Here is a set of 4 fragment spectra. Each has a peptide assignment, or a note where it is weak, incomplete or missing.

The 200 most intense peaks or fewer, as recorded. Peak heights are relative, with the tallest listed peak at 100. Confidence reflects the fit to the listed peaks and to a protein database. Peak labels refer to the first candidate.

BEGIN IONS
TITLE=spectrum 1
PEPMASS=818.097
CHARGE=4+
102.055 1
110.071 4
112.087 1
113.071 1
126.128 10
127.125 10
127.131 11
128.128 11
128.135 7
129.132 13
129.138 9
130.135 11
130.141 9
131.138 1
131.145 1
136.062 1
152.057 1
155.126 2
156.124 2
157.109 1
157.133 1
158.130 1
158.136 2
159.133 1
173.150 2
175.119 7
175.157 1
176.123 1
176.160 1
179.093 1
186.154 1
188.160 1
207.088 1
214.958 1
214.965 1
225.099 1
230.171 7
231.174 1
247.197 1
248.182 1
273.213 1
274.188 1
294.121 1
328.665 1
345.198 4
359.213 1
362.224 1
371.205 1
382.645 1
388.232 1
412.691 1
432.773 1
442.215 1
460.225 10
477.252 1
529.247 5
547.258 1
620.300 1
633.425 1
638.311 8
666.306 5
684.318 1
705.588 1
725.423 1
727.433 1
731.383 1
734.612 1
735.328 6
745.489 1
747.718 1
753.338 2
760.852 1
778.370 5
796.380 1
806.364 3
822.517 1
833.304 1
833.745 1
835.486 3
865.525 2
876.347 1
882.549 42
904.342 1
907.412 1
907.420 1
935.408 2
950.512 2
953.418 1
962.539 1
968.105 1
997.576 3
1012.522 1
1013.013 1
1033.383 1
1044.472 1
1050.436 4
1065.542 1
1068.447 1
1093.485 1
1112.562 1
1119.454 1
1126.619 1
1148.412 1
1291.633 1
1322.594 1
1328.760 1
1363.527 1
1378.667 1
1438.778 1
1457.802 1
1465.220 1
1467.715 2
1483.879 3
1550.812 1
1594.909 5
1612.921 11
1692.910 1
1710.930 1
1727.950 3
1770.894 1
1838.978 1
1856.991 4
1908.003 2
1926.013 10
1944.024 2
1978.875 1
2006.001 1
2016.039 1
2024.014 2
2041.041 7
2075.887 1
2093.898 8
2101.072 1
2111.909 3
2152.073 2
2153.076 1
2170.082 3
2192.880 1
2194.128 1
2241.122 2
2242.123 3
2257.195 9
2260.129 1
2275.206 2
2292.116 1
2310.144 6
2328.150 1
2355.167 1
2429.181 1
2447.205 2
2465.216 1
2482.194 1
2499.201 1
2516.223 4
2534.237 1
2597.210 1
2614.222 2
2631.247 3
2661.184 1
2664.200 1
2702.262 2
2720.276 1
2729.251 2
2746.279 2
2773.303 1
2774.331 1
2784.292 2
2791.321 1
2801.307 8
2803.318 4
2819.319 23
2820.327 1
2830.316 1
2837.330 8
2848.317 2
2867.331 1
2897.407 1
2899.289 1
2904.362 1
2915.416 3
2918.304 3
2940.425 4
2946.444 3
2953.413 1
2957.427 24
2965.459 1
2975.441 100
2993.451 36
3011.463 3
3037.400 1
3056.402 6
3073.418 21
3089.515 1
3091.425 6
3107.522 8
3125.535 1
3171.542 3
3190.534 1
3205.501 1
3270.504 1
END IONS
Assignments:
175.12 → y1 +R
274.19 → y2 +V
388.23 → y3 +N
745.49 → y4 +K[TMT6plex]
882.55 → y5 +H
997.58 → y6 +D
1126.62 → y7 +E
1483.88 → y8 +K[TMT6plex]
1612.92 → y9 +E
1727.95 → y10 +D
1856.99 → y11 +E
345.20 → b1 +[TMT6plex]-D
460.23 → b2 +D
382.65 → b4(2+) +S[Phospho]H
157.11 → y1-H2O
371.21 → y3-NH3
865.53 → y5-NH3
1594.91 → y9-H2O
1710.93 → y10-NH3
1838.98 → y11-H2O
1926.01 → y12-H3PO4
2041.04 → y13-H3PO4
2170.08 → y14-H3PO4
2241.12 → y15-H3PO4
442.22 → b2-H2O
529.25 → b3-H3PO4
666.31 → b4-H3PO4
833.30 → b5-H3PO4
904.34 → b6-H3PO4
1033.38 → b7-H3PO4
1148.41 → b8-H3PO4
731.38 → EDEK[TMT6plex] internal
102.06 → E immonium
110.07 → H immonium
112.09 → R-NH3 immonium
230.17 → whole tag
126.13 → tag reporter
127.13 → tag reporter
127.13 → tag reporter
128.13 → tag reporter
128.14 → tag reporter
129.13 → tag reporter
129.14 → tag reporter
130.14 → tag reporter
130.14 → tag reporter
131.14 → tag reporter
131.15 → tag reporter
176.12 → y1 isotope
231.17 → whole tag isotope
2242.12 → y15-H3PO4 isotope
Ranking: {"[TMT6plex]-DDS[Phospho]HS[Phospho]AEDS[Phospho]EDEK[TMT6plex]EDHK[TMT6plex]NVR": "almost certain, 98%"}

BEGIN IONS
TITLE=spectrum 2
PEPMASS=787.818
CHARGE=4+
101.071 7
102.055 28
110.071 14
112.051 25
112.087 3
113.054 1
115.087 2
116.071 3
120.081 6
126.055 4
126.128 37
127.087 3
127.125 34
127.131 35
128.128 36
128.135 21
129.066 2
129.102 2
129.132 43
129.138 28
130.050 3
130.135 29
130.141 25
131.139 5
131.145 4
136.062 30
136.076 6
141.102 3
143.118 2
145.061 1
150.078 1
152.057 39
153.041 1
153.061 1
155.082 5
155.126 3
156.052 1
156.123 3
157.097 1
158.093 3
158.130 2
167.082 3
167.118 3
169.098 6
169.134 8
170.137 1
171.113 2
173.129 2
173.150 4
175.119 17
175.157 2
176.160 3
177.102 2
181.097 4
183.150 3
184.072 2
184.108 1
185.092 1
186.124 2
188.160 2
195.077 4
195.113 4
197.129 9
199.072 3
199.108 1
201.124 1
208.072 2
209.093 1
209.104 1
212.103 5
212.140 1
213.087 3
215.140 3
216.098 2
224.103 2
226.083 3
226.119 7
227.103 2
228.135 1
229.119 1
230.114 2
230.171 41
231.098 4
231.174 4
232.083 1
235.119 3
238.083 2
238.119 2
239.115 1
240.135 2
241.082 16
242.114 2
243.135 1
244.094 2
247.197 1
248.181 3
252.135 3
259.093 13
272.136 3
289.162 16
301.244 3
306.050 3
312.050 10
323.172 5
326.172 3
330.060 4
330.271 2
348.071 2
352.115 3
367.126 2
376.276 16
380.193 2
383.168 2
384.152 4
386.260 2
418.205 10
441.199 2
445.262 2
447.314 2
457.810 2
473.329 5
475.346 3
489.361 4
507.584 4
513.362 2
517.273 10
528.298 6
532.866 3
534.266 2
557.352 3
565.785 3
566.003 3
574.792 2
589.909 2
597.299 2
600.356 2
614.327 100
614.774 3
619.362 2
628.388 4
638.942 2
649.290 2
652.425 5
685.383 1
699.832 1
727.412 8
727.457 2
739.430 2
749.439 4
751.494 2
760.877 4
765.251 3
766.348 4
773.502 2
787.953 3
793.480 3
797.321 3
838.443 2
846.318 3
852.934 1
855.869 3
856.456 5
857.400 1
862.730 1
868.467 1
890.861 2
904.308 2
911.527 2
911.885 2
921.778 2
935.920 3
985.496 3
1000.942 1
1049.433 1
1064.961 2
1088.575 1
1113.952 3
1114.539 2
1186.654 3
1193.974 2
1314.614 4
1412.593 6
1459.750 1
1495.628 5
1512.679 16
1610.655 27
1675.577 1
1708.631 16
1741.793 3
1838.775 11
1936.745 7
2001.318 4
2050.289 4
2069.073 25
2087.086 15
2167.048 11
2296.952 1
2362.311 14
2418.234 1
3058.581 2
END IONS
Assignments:
175.12 → y1 +R
289.16 → y2 +N
418.21 → y3 +E
517.27 → y4 +V
614.33 → y5 +P
727.41 → y6 +L
856.46 → y7 +E
985.50 → y8 +E
1114.54 → y9 +E
614.77 → b8(2+)
158.09 → y1-NH3
272.14 → y2-NH3
597.30 → y5-NH3
838.44 → y7-H2O
528.30 → b3-H3PO4
565.79 → b8-H3PO4(2+)
649.29 → b9-H3PO4(2+)
1412.59 → b10-H3PO4
1708.63 → b12-H3PO4
1936.75 → b14-H3PO4
326.17 → PVE internal
101.07 → Q immonium
102.06 → E immonium
112.09 → R-NH3 immonium
230.17 → whole tag
126.13 → tag reporter
127.13 → tag reporter
127.13 → tag reporter
128.13 → tag reporter
128.14 → tag reporter
129.13 → tag reporter
129.14 → tag reporter
130.14 → tag reporter
130.14 → tag reporter
131.14 → tag reporter
131.15 → tag reporter
231.17 → whole tag isotope
Ranking: {"[TMT6plex]-S[Phospho]QTTTERDS[Phospho]DT[Phospho]DVEEEELPVENR": "about even, 40%", "[TMT6plex]-SQT[Phospho]TTERDS[Phospho]DT[Phospho]DVEEEELPVENR": "less likely, 35%", "[TMT6plex]-SQTT[Phospho]TERDS[Phospho]DT[Phospho]DVEEEELPVENR": "less likely, 10%", "[TMT6plex]-SQTTT[Phospho]ERDS[Phospho]DT[Phospho]DVEEEELPVENR": "less likely, 5%"}
The site of the modification is ambiguous.

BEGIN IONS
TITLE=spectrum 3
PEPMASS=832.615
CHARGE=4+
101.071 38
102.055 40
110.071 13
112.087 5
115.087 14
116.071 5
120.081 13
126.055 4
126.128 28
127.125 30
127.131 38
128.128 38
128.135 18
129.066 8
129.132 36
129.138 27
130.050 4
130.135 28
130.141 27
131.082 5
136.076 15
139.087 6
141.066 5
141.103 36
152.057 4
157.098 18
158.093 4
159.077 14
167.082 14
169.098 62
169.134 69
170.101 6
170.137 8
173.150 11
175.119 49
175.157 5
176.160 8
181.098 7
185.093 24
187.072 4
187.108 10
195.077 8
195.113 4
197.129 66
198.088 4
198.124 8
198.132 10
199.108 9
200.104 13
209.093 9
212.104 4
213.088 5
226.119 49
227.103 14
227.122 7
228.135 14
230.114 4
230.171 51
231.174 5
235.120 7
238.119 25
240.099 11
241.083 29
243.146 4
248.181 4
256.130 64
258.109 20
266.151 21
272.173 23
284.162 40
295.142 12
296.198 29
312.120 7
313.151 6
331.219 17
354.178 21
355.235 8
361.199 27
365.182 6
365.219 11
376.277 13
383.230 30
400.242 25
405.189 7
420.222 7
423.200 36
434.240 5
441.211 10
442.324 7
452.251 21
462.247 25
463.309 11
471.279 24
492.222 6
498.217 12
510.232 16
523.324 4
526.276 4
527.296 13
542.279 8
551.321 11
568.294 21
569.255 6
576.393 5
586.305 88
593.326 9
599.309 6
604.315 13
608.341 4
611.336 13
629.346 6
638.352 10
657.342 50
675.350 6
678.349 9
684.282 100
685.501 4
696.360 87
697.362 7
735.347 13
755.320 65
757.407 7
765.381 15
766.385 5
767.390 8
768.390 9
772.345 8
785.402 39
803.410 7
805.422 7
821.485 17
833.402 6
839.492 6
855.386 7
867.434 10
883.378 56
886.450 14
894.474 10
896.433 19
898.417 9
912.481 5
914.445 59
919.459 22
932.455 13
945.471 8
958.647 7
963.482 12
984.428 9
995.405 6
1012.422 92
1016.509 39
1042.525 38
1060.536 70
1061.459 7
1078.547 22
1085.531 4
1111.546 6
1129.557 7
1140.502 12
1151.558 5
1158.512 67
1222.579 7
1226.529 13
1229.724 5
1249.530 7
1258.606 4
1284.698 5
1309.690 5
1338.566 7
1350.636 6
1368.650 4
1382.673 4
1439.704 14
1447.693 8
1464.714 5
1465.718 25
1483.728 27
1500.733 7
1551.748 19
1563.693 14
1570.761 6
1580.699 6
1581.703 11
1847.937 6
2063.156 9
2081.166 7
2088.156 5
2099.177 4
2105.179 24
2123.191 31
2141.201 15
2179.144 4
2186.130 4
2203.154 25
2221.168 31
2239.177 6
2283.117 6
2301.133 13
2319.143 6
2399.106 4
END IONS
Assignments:
175.12 → y1 +R
361.20 → y2 +W
462.25 → y3 +T
599.31 → y4 +H
696.36 → y5 +P
1061.46 → y8 +PTS[Phospho]
1158.51 → y9 +P
331.22 → b1 +[TMT6plex]-T
498.22 → b2 +S[Phospho]
569.26 → b3 +A
684.28 → b4 +D
755.32 → b5 +A
883.38 → b6 +Q
1012.42 → b7 +E
158.09 → y1-NH3
678.35 → y5-H2O
765.38 → y6-H3PO4
963.48 → y8-H3PO4
1060.54 → y9-H3PO4
1140.50 → y9-H2O
1580.70 → y13-H3PO4
400.24 → b2-H3PO4
471.28 → b3-H3PO4
586.31 → b4-H3PO4
657.34 → b5-H3PO4
785.40 → b6-H3PO4
914.45 → b7-H3PO4
1249.53 → b10-H2O
855.39 → a6
984.43 → a7
238.12 → PAS-H2O internal
256.13 → PAS internal
258.11 → ADA internal
266.15 → SPV-H2O internal
284.16 → SPV internal
295.14 → SPQ-H2O internal
296.20 → PVV internal
313.15 → SPQ internal
354.18 → PQQ internal
383.23 → SPVV internal
441.21 → SPQQ internal
452.25 → PASPV internal
551.32 → PASPVV internal
608.34 → PVVSPQ internal
101.07 → Q immonium
102.06 → E immonium
110.07 → H immonium
112.09 → R-NH3 immonium
230.17 → whole tag
126.13 → tag reporter
127.13 → tag reporter
127.13 → tag reporter
128.13 → tag reporter
128.14 → tag reporter
129.13 → tag reporter
129.14 → tag reporter
130.14 → tag reporter
130.14 → tag reporter
231.17 → whole tag isotope
697.36 → y5 isotope
766.39 → y6-H3PO4 isotope
1581.70 → y13-H3PO4 isotope
Ranking: {"[TMT6plex]-TS[Phospho]ADAQEPASPVVSPQQS[Phospho]PPTS[Phospho]PHTWR": "less likely, 35%", "[TMT6plex]-TS[Phospho]ADAQEPAS[Phospho]PVVSPQQSPPTS[Phospho]PHTWR": "less likely, 30%", "[TMT6plex]-TS[Phospho]ADAQEPASPVVS[Phospho]PQQSPPTS[Phospho]PHTWR": "less likely, 30%"}
The site of the modification is ambiguous.

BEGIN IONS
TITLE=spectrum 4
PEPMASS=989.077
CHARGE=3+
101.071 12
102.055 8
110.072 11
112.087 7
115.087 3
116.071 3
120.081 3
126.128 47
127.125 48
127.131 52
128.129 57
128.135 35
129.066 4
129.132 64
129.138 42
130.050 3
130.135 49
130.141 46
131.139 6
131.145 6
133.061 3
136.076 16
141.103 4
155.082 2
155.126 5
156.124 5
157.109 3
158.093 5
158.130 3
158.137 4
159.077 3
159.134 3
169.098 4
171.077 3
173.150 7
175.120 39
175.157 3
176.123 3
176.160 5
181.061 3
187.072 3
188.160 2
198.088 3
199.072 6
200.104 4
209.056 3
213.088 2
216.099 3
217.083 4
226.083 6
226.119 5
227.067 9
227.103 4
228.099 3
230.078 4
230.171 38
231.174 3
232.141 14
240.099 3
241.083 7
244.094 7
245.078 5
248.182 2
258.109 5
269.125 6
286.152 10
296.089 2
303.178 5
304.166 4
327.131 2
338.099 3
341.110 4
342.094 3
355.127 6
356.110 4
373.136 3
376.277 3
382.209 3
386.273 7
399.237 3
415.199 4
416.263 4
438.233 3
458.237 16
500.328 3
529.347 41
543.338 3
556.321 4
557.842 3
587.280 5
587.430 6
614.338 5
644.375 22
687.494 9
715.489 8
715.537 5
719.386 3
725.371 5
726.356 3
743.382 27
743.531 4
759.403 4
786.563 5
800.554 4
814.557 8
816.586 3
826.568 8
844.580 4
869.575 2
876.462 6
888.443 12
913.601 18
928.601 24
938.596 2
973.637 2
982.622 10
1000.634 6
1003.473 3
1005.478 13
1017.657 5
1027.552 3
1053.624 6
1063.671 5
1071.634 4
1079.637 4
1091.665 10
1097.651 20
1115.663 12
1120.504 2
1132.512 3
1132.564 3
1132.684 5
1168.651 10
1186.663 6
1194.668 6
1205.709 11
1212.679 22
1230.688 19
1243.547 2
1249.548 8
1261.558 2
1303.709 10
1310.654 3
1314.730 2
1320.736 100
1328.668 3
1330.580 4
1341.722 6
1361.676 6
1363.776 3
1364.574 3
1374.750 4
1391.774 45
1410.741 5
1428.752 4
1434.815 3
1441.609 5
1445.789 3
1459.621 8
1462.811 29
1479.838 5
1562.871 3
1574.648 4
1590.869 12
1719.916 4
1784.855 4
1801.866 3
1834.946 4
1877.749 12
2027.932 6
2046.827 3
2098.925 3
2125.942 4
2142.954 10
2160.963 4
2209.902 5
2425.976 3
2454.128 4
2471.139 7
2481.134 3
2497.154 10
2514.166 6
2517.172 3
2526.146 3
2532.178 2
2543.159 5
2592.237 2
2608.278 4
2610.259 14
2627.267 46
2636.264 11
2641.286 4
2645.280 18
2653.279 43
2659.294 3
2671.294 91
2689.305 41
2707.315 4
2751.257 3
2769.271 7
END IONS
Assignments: no assignments
Ranking: unknown

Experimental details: Sample organism: Homo sapiens. Protein cleavage by trypsin. MS/MS acquired on Q Exactive HF-X. Where isotope peaks gave a fragment's charge, it was converted to its singly charged m/z.